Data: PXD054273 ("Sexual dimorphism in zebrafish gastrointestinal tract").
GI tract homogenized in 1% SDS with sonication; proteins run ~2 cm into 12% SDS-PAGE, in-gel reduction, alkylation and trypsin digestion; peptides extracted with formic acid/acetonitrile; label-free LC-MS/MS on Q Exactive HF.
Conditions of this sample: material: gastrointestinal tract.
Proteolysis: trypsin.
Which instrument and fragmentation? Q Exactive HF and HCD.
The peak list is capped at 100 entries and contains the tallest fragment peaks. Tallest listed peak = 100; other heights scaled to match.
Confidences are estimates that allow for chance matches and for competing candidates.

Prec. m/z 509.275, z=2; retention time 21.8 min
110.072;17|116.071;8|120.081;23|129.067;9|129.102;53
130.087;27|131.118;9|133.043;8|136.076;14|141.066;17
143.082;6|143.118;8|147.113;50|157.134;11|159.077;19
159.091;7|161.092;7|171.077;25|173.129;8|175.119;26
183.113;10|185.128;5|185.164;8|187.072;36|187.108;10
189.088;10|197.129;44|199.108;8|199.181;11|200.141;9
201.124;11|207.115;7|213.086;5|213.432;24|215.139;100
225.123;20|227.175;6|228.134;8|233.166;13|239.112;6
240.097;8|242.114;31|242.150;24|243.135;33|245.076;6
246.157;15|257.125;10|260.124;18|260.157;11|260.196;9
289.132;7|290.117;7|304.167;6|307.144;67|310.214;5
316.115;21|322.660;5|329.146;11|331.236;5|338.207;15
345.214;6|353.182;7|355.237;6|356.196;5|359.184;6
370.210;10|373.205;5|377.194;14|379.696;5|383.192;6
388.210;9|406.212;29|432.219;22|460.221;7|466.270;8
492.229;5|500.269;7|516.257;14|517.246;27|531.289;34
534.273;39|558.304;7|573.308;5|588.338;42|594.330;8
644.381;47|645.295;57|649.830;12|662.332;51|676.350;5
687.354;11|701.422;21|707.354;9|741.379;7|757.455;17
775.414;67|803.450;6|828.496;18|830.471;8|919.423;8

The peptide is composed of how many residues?
Number of residues: 8.

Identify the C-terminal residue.
The residue is lysine (K).

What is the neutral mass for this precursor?
Neutral mass = 2 × (m/z − 1.00728) = 1016.535 Da.

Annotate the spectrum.
y1 +K at 147.113; y2 +C[Carbamidomethyl] at 307.144; y3 +V at 406.212; y4 +Q at 534.273; y5 +Q at 662.332; y6 +L at 775.414; y6++ at 388.210; b2 +EL at 243.135; y1-H2O at 129.102; y1-NH3 at 130.087; y2-H2O at 289.132; y2-NH3 at 290.117; y4-H2O at 516.257; y4-NH3 at 517.246; y6-NH3++ at 379.696; b2-H2O at 225.123; b3-H2O at 338.207; b4-H2O at 466.270; b5-H2O at 594.330; a2 at 215.139; precursor-H2O++ at 500.269; internal LLQ at 355.237; internal QQV at 356.196; internal LQQ at 370.210; immonium C(cam) at 133.043

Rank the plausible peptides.
ELLQQVC[Carbamidomethyl]K (near certain, 99%)